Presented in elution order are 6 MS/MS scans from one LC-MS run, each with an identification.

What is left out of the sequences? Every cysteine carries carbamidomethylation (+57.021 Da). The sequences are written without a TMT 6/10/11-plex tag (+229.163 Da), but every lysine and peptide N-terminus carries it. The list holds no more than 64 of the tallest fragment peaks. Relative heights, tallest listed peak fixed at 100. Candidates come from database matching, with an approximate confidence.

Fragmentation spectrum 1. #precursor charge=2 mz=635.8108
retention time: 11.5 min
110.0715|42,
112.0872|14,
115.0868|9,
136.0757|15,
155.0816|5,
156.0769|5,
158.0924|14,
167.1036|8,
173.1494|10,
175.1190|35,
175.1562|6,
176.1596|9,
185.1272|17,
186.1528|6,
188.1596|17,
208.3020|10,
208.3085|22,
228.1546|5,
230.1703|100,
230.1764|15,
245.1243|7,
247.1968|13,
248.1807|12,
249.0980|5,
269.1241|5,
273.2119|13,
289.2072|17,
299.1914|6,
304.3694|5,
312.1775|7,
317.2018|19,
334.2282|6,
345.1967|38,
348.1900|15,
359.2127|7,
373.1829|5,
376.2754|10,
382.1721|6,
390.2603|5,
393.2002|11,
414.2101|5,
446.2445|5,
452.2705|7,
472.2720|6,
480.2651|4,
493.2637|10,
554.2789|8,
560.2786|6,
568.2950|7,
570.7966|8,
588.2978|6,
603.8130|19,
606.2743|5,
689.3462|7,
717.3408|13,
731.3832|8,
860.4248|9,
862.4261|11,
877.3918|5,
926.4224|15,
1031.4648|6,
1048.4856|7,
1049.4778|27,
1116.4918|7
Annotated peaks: 175.12 -> y_1 +R, 554.28 -> y_4 +HNQ, 926.42 -> y_7 +WGE, 345.20 -> b_1 +D, 588.30 -> b_3 +WG, 717.34 -> b_4 +E, 158.09 -> y_1-NH3, 317.20 -> a_1, 689.35 -> a_4, 110.07 -> Imm-H, 112.09 -> Imm-R-NH3, 230.17 -> whole tag
Peptide candidates:
- DWGEHNQR [95%]

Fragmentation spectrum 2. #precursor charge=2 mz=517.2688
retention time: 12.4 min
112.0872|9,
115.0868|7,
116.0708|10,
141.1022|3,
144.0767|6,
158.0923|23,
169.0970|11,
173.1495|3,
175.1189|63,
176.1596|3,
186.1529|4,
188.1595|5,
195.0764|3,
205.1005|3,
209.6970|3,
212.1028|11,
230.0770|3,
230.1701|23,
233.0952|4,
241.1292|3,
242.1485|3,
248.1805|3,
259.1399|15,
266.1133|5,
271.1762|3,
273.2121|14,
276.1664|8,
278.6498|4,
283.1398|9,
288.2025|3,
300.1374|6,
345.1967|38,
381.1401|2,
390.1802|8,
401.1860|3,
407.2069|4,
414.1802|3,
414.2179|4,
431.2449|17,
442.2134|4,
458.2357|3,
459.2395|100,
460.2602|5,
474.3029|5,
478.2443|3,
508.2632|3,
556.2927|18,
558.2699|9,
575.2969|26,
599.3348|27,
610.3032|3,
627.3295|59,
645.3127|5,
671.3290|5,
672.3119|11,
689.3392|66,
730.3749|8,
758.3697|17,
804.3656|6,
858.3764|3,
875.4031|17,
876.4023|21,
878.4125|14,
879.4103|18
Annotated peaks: 175.12 -> y_1 +R, 276.17 -> y_2 +T, 407.21 -> y_3 +M, 478.24 -> y_4 +A, 575.30 -> y_5 +P, 689.34 -> y_6 +N, 345.20 -> b_1 +D, 459.24 -> b_2 +N, 556.29 -> b_3 +P, 627.33 -> b_4 +A, 758.37 -> b_5 +M, 158.09 -> y_1-NH3, 259.14 -> y_2-NH3, 390.18 -> y_3-NH3, 558.27 -> y_5-NH3, 671.33 -> y_6-H2O, 672.31 -> y_6-NH3, 442.21 -> b_2-NH3, 610.30 -> b_4-NH3, 431.24 -> a_2, 599.33 -> a_4, 730.37 -> a_5, 508.26 -> p-H2O 2+, 141.10 -> int PA-CO, 169.10 -> int PA, 205.10 -> int MT-CO, 212.10 -> int NP, 233.10 -> int MT, 283.14 -> int NPA, 300.14 -> int PAM, 401.19 -> int PAMT, 414.18 -> int NPAM, 112.09 -> Imm-R-NH3, 230.17 -> whole tag
Peptide candidates:
- DNPAMTR [99%]

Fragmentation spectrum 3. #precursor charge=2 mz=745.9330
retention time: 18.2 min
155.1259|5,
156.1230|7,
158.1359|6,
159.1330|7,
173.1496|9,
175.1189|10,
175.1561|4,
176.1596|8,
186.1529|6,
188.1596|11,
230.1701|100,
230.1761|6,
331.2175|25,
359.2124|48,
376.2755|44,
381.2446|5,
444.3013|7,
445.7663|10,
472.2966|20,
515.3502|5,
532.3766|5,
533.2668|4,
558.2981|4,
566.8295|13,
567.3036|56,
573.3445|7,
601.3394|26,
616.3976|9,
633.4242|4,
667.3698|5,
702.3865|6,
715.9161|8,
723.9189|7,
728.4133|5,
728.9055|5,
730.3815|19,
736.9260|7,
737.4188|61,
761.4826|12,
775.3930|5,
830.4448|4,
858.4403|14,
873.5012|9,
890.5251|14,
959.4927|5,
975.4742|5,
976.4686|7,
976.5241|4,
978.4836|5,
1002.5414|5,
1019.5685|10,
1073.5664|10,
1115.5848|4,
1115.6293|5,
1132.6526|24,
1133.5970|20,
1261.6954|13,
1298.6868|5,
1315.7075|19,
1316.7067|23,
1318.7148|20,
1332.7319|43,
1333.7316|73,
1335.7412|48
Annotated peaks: 376.28 -> y_1 +K, 532.38 -> y_2 +R, 633.42 -> y_3 +T, 761.48 -> y_4 +Q, 381.24 -> y_4 2+, 890.53 -> y_5 +E, 445.77 -> y_5 2+, 1019.57 -> y_6 +E, 1132.65 -> y_7 +L, 566.83 -> y_7 2+, 359.21 -> b_1 +E, 472.30 -> b_2 +L, 601.34 -> b_3 +E, 730.38 -> b_4 +E, 858.44 -> b_5 +Q, 959.49 -> b_6 +T, 1115.58 -> b_7 +R, 558.30 -> b_7 2+, 515.35 -> y_2-NH3, 616.40 -> y_3-NH3, 873.50 -> y_5-NH3, 1002.54 -> y_6-NH3, 1115.63 -> y_7-NH3, 331.22 -> a_1, 444.30 -> a_2, 573.34 -> a_3, 702.39 -> a_4, 830.44 -> a_5, 736.93 -> p-H2O 2+, 737.42 -> p-NH3 2+, 230.17 -> whole tag
Peptide candidates:
- ELEEQTRK [99%]

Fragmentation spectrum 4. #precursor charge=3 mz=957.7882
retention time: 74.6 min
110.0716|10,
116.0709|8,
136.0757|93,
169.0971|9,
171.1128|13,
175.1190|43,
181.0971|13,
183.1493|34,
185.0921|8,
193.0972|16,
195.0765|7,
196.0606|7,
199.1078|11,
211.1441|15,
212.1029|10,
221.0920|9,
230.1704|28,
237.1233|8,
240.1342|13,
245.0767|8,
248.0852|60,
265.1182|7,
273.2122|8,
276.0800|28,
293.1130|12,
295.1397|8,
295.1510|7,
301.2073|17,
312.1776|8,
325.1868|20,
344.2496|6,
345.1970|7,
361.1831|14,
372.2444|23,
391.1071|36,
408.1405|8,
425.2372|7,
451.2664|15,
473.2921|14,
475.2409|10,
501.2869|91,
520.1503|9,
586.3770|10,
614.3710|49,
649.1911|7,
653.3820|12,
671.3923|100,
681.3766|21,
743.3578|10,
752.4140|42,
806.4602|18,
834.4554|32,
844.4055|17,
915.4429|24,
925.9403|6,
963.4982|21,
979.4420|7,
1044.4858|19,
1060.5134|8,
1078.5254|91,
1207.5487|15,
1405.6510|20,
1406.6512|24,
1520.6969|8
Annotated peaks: 175.12 -> y_1 +R, 312.18 -> y_2 +H, 475.24 -> y_3 +Y, 979.44 -> y_8, 301.21 -> b_1 +A, 372.24 -> b_2 +A, 501.29 -> b_3 +E, 614.37 -> b_4 +I, 671.39 -> b_5 +G, 834.46 -> b_6 +Y, 963.50 -> b_7 +E, 1078.53 -> b_8 +D, 295.15 -> y_2-NH3, 743.36 -> y_6-CH4SO, 844.41 -> y_7-CH4SO, 915.44 -> y_8-CH4SO, 1044.49 -> y_9-CH4SO, 1207.55 -> y_10-CH4SO, 1405.65 -> y_12-CH4SO, 653.38 -> b_5-H2O, 1060.51 -> b_8-H2O, 273.21 -> a_1, 344.25 -> a_2, 473.29 -> a_3, 586.38 -> a_4, 806.46 -> a_6, 171.11 -> int IG, 181.10 -> int PT-H2O, 183.15 -> int PI-CO, 193.10 -> int GY-CO, 199.11 -> int PT, 211.14 -> int PI, 212.10 -> int NP, 221.09 -> int GY, 237.12 -> int TY-CO, 245.08 -> int ED, 265.12 -> int TY, 293.11 -> int YE, 325.19 -> int PIN, 408.14 -> int YED, 110.07 -> Imm-H, 136.08 -> Imm-Y, 230.17 -> whole tag, 1406.65 -> y_12-CH4SO isotope
Peptide candidates:
- AAEIGYEDPINPTYEATNAM(ox)YHR [99%]

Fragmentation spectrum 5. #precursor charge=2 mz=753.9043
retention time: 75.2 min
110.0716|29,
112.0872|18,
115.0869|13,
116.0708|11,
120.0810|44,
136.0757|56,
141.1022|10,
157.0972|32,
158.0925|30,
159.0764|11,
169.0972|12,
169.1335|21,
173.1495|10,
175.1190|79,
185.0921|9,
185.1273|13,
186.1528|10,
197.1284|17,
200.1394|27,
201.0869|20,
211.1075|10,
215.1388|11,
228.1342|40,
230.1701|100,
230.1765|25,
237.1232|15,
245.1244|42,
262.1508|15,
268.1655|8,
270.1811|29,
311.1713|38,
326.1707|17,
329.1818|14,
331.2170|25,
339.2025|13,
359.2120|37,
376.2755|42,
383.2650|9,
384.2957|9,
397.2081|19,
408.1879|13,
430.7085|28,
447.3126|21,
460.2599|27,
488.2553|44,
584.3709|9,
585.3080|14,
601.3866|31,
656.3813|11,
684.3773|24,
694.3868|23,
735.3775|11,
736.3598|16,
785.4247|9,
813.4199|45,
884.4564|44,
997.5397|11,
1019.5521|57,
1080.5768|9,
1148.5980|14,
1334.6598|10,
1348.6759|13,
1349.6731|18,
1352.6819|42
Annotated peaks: 175.12 -> y_1 +R, 262.15 -> y_2 +S, 694.39 -> y_6, 1019.55 -> y_9 +PVE, 1148.60 -> y_10 +E, 359.21 -> b_1 +E, 488.26 -> b_2 +E, 585.31 -> b_3 +P, 684.38 -> b_4 +V, 813.42 -> b_5 +E, 884.46 -> b_6 +A, 997.54 -> b_7 +L, 158.09 -> y_1-NH3, 245.12 -> y_2-NH3, 1080.58 -> b_8-H2O, 331.22 -> a_1, 460.26 -> a_2, 656.38 -> a_4, 785.42 -> a_5, 326.17 -> int EPV, 397.21 -> int PVEA, 112.09 -> Imm-R-NH3, 120.08 -> Imm-F, 230.17 -> whole tag
Peptide candidates:
- EEPVEALTFSR [99%]

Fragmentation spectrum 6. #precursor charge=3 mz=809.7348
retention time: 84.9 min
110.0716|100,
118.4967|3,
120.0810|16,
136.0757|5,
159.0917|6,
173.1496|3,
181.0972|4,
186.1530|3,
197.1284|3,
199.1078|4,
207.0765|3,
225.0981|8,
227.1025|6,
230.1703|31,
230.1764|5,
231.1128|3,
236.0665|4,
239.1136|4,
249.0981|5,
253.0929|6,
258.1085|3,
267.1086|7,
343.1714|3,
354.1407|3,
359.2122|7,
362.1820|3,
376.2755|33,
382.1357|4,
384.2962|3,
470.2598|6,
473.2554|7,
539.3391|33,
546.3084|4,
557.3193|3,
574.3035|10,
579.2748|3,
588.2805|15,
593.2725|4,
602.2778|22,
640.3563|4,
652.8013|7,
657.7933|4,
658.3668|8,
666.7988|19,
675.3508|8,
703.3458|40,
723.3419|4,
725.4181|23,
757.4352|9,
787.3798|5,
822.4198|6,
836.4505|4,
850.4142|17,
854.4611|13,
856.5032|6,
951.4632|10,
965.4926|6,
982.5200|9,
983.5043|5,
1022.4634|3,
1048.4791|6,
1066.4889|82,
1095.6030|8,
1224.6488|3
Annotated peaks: 376.28 -> y_1 +K, 539.34 -> y_2 +Y, 725.42 -> y_3 +W, 854.46 -> y_4 +E, 982.52 -> y_5 +Q, 1095.60 -> y_6 +L, 1224.65 -> y_7 +E, 359.21 -> b_1 +E, 473.26 -> b_2 +N, 574.30 -> b_3 +T, 703.35 -> b_4 +E, 850.41 -> b_5 +F, 951.46 -> b_6 +T, 1066.49 -> b_7 +D, 602.28 -> b_8 2+ +H, 666.80 -> b_9 2+ +E, 723.34 -> b_10 2+ +L, 836.45 -> y_4-H2O, 965.49 -> y_5-NH3, 1048.48 -> b_7-H2O, 593.27 -> b_8-H2O 2+, 657.79 -> b_9-H2O 2+, 546.31 -> a_3, 675.35 -> a_4, 822.42 -> a_5, 225.10 -> int DH-CO, 239.11 -> int HE-CO, 249.10 -> int HE-H2O, 253.09 -> int DH, 258.11 -> int QE, 267.11 -> int HE, 354.14 -> int TDH, 382.14 -> int DHE, 110.07 -> Imm-H, 120.08 -> Imm-F, 136.08 -> Imm-Y, 159.09 -> Imm-W, 230.17 -> whole tag
Peptide candidates:
- ENTEFTDHELQEWYK [99%]

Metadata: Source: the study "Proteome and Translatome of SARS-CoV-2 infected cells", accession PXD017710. The biological source of the sample is Homo sapiens. Conditions of this sample: run type: fraction series; material: cells; fraction: 2. The sample was digested using trypsin. Fragmentation: HCD; instrument: Q Exactive HF.